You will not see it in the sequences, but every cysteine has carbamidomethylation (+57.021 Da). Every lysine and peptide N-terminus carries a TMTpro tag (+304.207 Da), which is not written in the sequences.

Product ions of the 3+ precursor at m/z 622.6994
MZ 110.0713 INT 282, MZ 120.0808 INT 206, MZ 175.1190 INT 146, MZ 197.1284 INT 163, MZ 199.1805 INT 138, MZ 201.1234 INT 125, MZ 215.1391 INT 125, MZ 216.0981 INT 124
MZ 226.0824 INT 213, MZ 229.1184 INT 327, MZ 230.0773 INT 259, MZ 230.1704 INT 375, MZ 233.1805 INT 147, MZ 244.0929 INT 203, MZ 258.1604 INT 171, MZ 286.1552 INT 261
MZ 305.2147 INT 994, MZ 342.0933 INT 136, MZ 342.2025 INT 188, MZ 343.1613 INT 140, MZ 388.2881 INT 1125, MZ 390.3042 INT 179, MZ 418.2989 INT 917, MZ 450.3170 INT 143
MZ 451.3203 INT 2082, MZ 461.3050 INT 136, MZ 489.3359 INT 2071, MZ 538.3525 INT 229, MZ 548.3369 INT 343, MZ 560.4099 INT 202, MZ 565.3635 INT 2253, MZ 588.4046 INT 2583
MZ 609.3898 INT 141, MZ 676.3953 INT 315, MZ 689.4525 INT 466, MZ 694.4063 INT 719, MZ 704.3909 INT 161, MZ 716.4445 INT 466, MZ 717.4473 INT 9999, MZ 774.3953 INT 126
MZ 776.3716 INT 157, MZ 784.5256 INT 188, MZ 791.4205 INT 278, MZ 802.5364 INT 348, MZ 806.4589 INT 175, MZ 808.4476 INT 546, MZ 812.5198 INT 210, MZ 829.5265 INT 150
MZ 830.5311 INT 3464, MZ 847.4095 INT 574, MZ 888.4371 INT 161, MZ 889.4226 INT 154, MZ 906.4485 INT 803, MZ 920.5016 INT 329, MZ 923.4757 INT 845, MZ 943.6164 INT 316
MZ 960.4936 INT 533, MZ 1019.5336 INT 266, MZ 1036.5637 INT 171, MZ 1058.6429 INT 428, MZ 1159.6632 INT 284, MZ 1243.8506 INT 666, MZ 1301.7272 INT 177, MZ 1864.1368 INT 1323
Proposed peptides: {"LAVEILDNENK": "99%"}
Modified residues: only the fixed ones | Calculated mass: 1865.0755 Da | Mass error: +0.5 ppm | Share of listed intensity explained: 78% | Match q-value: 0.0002 | Taxon: Rattus norvegicus | Precursor neutral mass: 1865.076 Da
Assigned peaks:
ion	m/z
y1+ +K	451.32
y2+ +N	565.36
y3+ +E	694.41
y4+ +N	808.45
y5+ +D	923.48
y6+ +L	1036.56
b1+ +L	418.30
b2+ +A	489.34
b3+ +V	588.40
b4+ +E	717.45
b5+ +I	830.53
b6+ +L	943.62
b7+ +D	1058.64
b9+ +NE	1301.73
y2-NH3+	548.34
y3-H2O+	676.40
y4-NH3+	791.42
y5-NH3+	906.45
y6-NH3+	1019.53
b5-H2O+	812.52
a1+	390.30
a3+	560.41
a4+	689.45
a5+	802.54
int(VE-CO)	201.12
int(NE-CO)	216.10
int(NE-H2O)	226.08
int(VE)	229.12
int(DN)	230.08
int(NE)	244.09
int(VEI)	342.20
int(LDN)	343.16
cleaved tag	305.21

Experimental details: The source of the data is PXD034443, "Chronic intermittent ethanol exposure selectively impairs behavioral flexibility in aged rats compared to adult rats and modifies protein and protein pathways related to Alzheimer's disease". Derived from Rattus norvegicus. Recorded for this sample: material: hippocampus; time: young adult (8 weeks old at start); tmt mix: ethanol gavage and water gavage rats; fraction: 2. Protease for the digest: trypsin. Data were collected on Q Exactive HF.